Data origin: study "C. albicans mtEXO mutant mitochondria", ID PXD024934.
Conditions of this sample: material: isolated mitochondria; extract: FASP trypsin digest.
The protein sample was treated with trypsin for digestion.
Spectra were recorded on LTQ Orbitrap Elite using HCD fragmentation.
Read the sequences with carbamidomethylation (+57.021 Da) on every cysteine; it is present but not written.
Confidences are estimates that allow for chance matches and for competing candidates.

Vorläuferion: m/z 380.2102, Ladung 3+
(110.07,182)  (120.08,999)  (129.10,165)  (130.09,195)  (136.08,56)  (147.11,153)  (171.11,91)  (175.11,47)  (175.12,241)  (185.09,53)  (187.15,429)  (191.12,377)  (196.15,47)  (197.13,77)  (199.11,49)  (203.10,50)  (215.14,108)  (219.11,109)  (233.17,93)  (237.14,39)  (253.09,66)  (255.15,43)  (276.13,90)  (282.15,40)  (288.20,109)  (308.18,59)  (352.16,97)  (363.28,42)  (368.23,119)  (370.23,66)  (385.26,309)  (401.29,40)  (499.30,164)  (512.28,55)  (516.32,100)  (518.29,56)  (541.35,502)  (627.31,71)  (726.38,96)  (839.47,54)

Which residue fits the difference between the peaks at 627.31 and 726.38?
Gap 99.07: valine (V), residue mass 99.07.

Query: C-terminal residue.
Residue: lysine (K).

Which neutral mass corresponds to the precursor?
1137.609 Da, i.e. (m/z − 1.00728) × 3.

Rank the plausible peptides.
PTTLVDHVEK (99%)

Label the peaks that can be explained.
  130.09 y1-NH3
  110.07 immonium H
  129.10 y1-H2O
  147.11 y1
  726.38 y6
  171.11 a2
  627.31 y5
  512.28 y4
  839.47 y7
  199.11 b2
  282.15 b3-H2O

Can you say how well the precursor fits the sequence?
Computed m/z 380.2083, giving +5.1 ppm error.

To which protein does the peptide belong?
Acetyl-CoA hydrolase (ACH1, P83773), residues 49 to 58.